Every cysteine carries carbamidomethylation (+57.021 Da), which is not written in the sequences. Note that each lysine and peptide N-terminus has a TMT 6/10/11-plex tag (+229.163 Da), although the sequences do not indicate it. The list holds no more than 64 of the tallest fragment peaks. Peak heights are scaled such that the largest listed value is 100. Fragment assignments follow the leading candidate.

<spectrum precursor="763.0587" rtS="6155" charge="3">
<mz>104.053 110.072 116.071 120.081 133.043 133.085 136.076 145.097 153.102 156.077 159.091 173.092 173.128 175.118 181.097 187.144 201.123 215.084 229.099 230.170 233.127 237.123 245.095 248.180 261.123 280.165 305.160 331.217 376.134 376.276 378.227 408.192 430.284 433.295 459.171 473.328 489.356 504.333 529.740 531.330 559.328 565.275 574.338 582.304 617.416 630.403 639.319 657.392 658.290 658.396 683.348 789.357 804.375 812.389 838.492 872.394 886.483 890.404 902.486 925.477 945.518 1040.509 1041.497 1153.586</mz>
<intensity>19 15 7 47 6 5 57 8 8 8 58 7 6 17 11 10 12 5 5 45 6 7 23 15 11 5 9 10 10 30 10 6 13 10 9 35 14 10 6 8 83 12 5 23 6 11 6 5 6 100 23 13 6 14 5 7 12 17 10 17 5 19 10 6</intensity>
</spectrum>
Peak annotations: 104.053: imm M | 120.081: imm F | 136.076: imm Y | 175.118: y1 | 230.170: cleaved tag | 233.127: internal-PY-CO | 245.095: internal-PM[Oxidation] | 261.123: internal-PY | 305.160: y2-NH3 | 331.217: b1 | 376.134: internal-PM[Oxidation]M | 408.192: internal-PYF | 430.284: b2 | 531.330: a3 | 559.328: b3 | 565.275: y4-NH3 | 582.304: y4 | 630.403: a4 | 658.396: b4 | 683.348: y5 | 812.389: y6 | 902.486: b6 | 925.477: y7 | 1040.509: y8 | 1153.586: y9
Possible peptides:
1) TVEVPM[Oxidation]MTLDLETPYFR	tentative
2) TVEVPMM[Oxidation]TLDLETPYFR	doubtful
Observed mass: 2286.154 Da

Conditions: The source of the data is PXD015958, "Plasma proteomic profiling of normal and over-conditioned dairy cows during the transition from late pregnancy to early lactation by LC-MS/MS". The sample was prepared from Bos taurus. Sample details: strain: Holstein; material: blood plasma. Proteins were digested with trypsin. Acquisition was done on Q Exactive Plus.